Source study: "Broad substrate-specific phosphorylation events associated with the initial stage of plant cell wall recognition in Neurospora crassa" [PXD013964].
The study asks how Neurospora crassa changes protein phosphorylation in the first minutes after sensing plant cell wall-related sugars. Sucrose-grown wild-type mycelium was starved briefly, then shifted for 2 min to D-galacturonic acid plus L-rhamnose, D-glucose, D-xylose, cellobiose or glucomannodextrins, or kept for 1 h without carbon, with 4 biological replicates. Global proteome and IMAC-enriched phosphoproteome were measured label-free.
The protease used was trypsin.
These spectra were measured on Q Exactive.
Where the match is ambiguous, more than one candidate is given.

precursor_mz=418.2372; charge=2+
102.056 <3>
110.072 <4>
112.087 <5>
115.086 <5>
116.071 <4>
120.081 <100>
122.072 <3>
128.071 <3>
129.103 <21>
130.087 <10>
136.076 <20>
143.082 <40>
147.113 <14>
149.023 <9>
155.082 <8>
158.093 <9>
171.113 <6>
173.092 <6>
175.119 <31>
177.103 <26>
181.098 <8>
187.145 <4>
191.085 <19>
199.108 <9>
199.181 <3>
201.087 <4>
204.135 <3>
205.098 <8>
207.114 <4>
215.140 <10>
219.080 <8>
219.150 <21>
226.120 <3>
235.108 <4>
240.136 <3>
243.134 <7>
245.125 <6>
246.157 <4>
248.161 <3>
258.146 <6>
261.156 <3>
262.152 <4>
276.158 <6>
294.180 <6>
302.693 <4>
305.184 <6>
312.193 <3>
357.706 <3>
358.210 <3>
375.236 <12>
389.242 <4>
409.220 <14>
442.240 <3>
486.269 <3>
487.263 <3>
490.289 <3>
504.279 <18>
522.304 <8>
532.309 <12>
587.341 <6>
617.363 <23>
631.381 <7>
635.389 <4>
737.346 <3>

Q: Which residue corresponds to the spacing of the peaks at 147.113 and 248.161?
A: The interval measures 101.048 and matches threonine (T), residue mass 101.048.

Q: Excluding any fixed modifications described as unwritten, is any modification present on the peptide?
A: None to report.

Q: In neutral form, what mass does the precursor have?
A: In daltons, 834.460, from (m/z − 1.00728) × 2.

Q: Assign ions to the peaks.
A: 147.11 y1 +K, 248.16 y2 +T, 305.18 y3 +G, 532.31 y6 +GGL, 631.38 y7 +V, 205.10 b2 +GF, 129.10 y1-H2O, 130.09 y1-NH3, 258.15 y6-NH3(2+), 177.10 a2, 120.08 Imm-F

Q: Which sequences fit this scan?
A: GFVGGLGTK 98%

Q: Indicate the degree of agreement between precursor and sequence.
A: We calculate m/z 418.2373, so the error is -0.1 ppm.

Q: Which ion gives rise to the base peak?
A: The signal at m/z 120.081 is annotated Imm-F: the immonium ion of phenylalanine.

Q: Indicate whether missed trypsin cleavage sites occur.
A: It has none.